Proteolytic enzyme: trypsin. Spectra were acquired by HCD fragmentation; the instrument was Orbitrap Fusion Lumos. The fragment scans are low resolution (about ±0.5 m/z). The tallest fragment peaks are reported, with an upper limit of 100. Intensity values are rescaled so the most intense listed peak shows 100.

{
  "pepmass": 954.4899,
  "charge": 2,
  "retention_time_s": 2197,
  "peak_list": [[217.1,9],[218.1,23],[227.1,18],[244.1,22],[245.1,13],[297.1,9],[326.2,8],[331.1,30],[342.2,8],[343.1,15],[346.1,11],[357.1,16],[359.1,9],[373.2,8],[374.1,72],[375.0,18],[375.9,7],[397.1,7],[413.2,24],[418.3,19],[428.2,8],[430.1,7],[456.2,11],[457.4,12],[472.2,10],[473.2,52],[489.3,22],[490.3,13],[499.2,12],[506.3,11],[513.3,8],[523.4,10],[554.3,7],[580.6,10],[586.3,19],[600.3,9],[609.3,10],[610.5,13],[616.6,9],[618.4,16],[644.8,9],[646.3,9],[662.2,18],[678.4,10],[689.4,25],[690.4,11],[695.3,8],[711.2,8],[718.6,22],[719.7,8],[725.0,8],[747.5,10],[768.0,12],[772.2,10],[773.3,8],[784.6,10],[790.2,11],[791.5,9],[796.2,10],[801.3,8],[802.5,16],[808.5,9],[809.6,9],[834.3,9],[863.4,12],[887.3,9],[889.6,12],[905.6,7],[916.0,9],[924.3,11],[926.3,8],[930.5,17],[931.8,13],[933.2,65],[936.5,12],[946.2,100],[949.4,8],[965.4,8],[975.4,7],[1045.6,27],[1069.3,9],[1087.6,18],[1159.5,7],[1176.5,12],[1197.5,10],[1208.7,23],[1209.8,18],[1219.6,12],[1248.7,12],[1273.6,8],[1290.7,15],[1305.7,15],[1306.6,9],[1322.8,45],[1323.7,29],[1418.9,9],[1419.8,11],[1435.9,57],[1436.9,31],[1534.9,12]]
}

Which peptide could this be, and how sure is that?
1. (carb)-SNEVLNYDKIAEASLAK (confidence 90%)

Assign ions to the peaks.
y_2 = 218.1 | y_3 = 331.1 | y_4 = 418.3 | y_5 = 489.3 | y_6 = 618.4 | y_7 = 689.4 | y_8 = 802.5 | y_9 = 930.5 | y_10 = 1045.6 | y_10++ = 523.4 | y_11 = 1208.7 | y_12 = 1322.8 | y_13 = 1435.9 | y_13++ = 718.6 | y_14 = 1534.9 | y_14++ = 768.0 | y_16++ = 889.6 | b_2 = 245.1 | b_3 = 374.1 | b_4 = 473.2 | b_5 = 586.3 | b_7 = 863.4 | b_10 = 1219.6 | b_11 = 1290.7 | b_12 = 1419.8 | y_6-H2O = 600.3 | b_2-H2O = 227.1 | b_3-NH3 = 357.1 | b_4-NH3 = 456.2 | b_11-NH3 = 1273.6 | a_2 = 217.1 | a_3 = 346.1 | b_3 iso1 = 375.0 | y_7 iso1 = 690.4 | y_11 iso1 = 1209.8 | y_12 iso1 = 1323.7 | y_13 iso1 = 1436.9

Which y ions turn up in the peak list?
y2, y3, y4, y5, y6, y7, y8, y9, y10, y11, y12, y13, y14 and y16.

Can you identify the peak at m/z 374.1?
At m/z 374.1 the ion is b_3, which denotes the first 3 residues (SNE), charge 1+.